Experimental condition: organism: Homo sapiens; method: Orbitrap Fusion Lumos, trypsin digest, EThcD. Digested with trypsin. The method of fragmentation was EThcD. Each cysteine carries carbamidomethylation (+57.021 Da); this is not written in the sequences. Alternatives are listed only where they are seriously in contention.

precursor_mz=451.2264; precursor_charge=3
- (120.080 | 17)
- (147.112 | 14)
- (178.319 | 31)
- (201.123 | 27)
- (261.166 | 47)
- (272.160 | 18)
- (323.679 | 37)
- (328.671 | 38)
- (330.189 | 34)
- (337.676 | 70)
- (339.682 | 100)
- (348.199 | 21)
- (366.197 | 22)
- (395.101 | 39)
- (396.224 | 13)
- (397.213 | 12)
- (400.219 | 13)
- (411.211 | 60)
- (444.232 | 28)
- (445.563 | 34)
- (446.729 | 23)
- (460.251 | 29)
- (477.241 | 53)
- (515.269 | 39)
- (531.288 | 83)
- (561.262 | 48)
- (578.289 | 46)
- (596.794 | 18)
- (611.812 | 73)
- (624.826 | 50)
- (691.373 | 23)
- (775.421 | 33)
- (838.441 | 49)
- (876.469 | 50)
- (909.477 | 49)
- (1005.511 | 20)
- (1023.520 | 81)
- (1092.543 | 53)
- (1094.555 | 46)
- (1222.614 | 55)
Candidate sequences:
  RNQGEDLAFSSK, tentative
Observed mass: 1350.657 Da
Labelled peaks:
147.112,y1
477.241,y9²⁺
120.080,Imm-F